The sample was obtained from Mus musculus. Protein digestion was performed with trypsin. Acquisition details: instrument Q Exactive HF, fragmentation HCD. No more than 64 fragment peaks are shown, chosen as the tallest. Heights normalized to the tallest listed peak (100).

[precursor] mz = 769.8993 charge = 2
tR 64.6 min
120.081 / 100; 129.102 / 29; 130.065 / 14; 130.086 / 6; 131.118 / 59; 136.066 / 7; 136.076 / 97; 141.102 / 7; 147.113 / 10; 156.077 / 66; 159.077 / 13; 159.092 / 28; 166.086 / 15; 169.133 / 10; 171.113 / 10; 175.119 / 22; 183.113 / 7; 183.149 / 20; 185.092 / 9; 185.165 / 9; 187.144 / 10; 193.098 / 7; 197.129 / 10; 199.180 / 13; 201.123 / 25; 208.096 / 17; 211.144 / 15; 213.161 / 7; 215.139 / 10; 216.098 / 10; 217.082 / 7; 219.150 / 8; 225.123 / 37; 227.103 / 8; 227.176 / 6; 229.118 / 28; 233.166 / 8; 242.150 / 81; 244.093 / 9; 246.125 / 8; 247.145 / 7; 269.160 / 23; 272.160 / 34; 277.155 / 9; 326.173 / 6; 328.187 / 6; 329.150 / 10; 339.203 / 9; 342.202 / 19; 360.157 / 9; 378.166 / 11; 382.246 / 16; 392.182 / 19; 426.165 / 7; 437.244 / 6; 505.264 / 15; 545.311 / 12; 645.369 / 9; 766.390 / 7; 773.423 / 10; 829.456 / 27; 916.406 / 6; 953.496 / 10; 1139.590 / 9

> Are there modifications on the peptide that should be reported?
No.

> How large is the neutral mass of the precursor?
Applying (m/z − 1.00728) × 2 yields 1537.784 Da.

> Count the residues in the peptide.
The peptide is 12 residues long.

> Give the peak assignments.
120.081 (immonium F), 136.076 (immonium Y), 242.150 (b2), 156.077 (y1), 225.123 (b2-NH3), 269.160 (y2), 392.182 (internal-DLY), 382.246 (y3), 505.264 (internal-DLYL), 545.311 (y4), 378.166 (internal-DYV), 773.423 (y6), 766.390 (b6), 426.165 (internal-FDY), 328.187 (internal-VDL)

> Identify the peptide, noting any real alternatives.
1. LQFDYVDLYLIH, secure, 99%

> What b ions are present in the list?
b2 and b6.

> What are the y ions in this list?
y1, y2, y3, y4 and y6.

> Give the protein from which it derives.
Aldo-keto reductase family 1 member C21 (Akr1c21, Q91WR5), residues 106 to 117.